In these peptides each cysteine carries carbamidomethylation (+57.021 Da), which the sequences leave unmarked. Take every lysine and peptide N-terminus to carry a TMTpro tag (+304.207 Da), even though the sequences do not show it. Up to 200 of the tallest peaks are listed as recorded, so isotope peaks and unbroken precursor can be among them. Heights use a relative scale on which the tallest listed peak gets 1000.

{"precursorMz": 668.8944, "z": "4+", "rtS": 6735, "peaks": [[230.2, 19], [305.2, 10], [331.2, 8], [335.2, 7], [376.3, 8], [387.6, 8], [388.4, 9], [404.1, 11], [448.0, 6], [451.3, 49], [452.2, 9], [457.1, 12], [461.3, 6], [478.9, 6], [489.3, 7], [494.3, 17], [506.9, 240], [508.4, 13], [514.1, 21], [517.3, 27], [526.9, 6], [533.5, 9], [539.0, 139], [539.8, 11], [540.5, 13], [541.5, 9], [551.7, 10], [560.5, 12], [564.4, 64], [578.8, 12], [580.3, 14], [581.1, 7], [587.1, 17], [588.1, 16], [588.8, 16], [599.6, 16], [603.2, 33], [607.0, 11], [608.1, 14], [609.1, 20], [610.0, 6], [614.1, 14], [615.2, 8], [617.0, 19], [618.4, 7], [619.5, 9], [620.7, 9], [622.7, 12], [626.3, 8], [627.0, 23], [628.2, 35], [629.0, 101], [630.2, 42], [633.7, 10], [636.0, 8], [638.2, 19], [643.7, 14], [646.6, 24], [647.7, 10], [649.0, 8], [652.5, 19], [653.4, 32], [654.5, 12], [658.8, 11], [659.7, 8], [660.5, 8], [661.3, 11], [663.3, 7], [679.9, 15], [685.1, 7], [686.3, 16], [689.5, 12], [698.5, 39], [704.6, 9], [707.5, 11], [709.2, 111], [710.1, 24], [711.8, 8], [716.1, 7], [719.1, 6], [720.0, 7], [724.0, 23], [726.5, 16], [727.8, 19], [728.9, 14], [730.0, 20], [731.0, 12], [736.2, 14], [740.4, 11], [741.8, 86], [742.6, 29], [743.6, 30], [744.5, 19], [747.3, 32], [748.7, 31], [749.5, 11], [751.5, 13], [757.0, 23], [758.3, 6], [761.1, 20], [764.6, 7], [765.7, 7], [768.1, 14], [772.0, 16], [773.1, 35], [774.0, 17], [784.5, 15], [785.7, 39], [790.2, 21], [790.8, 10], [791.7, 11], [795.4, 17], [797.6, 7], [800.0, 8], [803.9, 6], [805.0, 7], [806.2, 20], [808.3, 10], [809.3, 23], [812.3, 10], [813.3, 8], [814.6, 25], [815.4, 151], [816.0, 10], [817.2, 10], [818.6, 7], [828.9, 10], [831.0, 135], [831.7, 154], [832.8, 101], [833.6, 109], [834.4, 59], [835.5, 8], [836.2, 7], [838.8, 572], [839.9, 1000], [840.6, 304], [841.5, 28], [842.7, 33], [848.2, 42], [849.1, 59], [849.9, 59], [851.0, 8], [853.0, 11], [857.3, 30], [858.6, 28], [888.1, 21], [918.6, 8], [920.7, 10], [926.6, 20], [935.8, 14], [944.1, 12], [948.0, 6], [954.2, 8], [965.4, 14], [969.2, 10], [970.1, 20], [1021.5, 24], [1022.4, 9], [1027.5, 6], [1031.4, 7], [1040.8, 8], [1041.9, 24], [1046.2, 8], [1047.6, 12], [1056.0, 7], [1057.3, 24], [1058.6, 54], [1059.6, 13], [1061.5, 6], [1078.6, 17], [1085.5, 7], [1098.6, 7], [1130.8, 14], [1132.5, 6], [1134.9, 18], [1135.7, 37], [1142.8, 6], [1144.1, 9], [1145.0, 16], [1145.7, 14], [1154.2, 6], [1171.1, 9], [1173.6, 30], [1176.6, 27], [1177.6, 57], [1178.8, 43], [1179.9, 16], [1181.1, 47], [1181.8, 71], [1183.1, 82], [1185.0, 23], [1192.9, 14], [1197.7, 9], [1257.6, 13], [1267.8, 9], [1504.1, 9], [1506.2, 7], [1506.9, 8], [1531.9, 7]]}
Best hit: VIILSLDRSDEDKEK
Posterior probability: 0.99
Monoisotopic mass: 2671.5578 Da | Protein match: Eukaryotic translation initiation factor 4 gamma 2 (EIF4G2, P78344) | Position in protein: 585-599 | Taxon: Homo sapiens | Observed mass: 2671.548 Da | Residues the ladder does not order: V1-I2, S5-D7, S9-D10, K13-E14
Fragment matches: 451.3 -> y1, 506.9 -> y3²⁺, 564.4 -> y4²⁺, 629.0 -> y5²⁺, 730.0 -> y7²⁺, 539.0 -> y8³⁺, 517.3 -> b2, 743.6 -> b4, 1058.6 -> b7, 709.2 -> b10²⁺, 831.0 -> b12²⁺, 741.8 -> b14³⁺, 452.2 -> y1 iso1, 744.5 -> b4 iso1, 1059.6 -> b7 iso1

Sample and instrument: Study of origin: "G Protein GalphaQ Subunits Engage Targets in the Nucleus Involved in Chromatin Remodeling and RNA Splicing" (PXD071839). Sample origin: Homo sapiens. Sample conditions: strain: HEK293A; material: cells; extract: streptavidin pulldown of biotinylated proteins; multiplexed conditions: Galphaq(Q209L)-TurboID, Galphaq(wild type)-TurboID, TurboID-CaaX control. The peptides come from proteins digested with trypsin. Note that the data were acquired on Orbitrap Fusion with CID fragmentation. Fragments were measured at unit resolution, so match them within 0.5 m/z.